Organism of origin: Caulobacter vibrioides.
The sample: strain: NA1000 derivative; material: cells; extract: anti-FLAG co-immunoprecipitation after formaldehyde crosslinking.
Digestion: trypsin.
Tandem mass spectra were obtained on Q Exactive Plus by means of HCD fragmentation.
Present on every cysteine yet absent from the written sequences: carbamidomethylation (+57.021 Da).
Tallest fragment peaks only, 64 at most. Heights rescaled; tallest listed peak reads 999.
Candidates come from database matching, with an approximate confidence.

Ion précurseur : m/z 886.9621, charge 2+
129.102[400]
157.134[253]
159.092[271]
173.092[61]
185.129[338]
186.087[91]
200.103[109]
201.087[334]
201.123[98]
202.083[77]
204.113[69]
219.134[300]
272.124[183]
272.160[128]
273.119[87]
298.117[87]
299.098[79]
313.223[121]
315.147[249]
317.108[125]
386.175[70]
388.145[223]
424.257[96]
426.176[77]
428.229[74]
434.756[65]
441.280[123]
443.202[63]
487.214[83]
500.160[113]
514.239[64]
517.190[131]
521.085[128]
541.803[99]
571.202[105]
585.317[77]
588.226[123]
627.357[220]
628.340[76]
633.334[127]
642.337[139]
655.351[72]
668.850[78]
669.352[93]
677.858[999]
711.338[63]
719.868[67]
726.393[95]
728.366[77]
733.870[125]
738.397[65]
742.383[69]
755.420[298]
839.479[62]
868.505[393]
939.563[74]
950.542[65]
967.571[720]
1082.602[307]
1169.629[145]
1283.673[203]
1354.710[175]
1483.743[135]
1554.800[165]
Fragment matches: 157.13: int(IA-CO); 159.09: Imm-W; 173.09: int(AE-CO); 185.13: int(IA); 186.09: int(NA); 200.10: int(AQ); 201.09: int(AE); 201.12: y2-H2O; 202.08: int(SN); 219.13: y2; 272.12: int(AEA); 272.16: y3-H2O; 273.12: int(SNA); 299.10: int(DSN-H2O); 313.22: b3; 315.15: int(QW); 317.11: int(DSN); 388.15: int(DSNA); 424.26: b4-NH3; 428.23: int(WQL); 441.28: b4; 443.20: int(QWQ); 514.24: int(AQWQ); 541.80: b9(2+); 585.32: b10(2+); 627.36: b5; 633.33: b11-H2O(2+); 642.34: b11(2+); 668.85: b12-H2O(2+); 669.35: b12-NH3(2+); 677.86: b12(2+); 733.87: b13-NH3(2+); 738.40: b6-NH3; 742.38: b13(2+); 755.42: b6; 868.51: b7; 950.54: b8-NH3; 967.57: b8; 1082.60: b9; 1169.63: b10; 1283.67: b11; 1354.71: b12; 1483.74: b13; 1554.80: b14
First choice: KIAQWQLVDSNAEALS, very strong
Modifications: none; Theoretical neutral mass: 1771.9105 Da; Precursor error: -0.5 ppm; Intensity explained: 80%; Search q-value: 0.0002; Protein match: Soluble lytic murein transglycosylase SdpA (sdpA, A0A0H3C7P1); Position in protein: 88-103; Observed mass: 1771.910 Da; Cleavage: one end was not made by the enzyme